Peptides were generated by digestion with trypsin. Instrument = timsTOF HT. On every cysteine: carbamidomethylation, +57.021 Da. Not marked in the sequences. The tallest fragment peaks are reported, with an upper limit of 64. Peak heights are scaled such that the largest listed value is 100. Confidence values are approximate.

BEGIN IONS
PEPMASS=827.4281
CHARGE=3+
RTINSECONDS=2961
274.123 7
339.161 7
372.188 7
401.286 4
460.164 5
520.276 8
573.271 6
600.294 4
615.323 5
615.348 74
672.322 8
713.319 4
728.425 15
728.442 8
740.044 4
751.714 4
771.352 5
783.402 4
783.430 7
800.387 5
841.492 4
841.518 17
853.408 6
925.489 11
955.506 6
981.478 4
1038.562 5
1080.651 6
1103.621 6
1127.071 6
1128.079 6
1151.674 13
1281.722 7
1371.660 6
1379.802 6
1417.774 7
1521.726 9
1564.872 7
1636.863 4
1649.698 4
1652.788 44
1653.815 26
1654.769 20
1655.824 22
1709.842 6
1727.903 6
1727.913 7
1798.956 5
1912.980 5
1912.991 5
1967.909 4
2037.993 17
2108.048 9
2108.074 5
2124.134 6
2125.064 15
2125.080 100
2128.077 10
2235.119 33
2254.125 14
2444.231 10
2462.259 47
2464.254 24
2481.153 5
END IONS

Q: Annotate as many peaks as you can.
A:
  401.286 y3+ +IIR
  841.518 y7+
  1103.621 y9+ +DF
  1417.774 y12+ +GEK
  1564.872 y13+ +F
  1727.913 y14+ +Y
  1798.956 y15+ +A
  1912.991 y16+ +N
  2125.064 y18+ +PD
  1127.071 y19++ +Q
  751.714 y19+++
  2108.048 y18-NH3+
  2235.119 y19-H2O+
  339.161 b3-NH3+

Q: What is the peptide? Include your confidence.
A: QVQPDNAYFGEKDFQQLAIIR, 99%